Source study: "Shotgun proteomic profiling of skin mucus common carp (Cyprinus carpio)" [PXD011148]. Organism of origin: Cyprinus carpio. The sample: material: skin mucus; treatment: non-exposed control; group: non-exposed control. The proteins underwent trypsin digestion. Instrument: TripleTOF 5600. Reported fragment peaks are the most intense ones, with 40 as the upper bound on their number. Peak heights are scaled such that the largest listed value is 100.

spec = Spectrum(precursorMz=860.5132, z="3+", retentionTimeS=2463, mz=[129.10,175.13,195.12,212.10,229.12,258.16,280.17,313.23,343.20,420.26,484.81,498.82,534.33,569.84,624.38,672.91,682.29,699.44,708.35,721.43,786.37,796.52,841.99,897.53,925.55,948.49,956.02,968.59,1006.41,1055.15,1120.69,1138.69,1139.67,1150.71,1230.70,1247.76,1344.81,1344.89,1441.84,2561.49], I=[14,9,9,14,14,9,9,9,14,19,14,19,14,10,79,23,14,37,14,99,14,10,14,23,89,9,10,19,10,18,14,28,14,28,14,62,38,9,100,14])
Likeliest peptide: QTIKVVEVVAAPPPPKPEPVVTKR
Confidence: 90%
Modifications: none; Elemental formula: C119H203N31O32; Calculated monoisotopic mass: 2578.5210 Da; Precursor error: -1.3 ppm; Cleavages seen: 9 of 23; From protein: IF rod domain-containing protein (LOC109047310, A0A8C2BDE3); Position in protein: 392-415
Interpreted peaks:
m/z 925.55: y8+
m/z 1150.71: y10+
m/z 1247.76: y11+
m/z 624.38: y11++
m/z 1344.81: y12+
m/z 672.91: y12++
m/z 1441.84: y13+
m/z 721.43: y13++
m/z 841.99: y16++
m/z 343.20: b3+
m/z 897.53: b8+
m/z 498.82: b9++
m/z 534.33: b10++
m/z 1138.69: b11+
m/z 569.84: b11++
m/z 1230.70: y11-NH3+
m/z 212.10: b2-H2O+
m/z 1120.69: b11-H2O+
m/z 229.12: internal VE
m/z 420.26: internal PPPK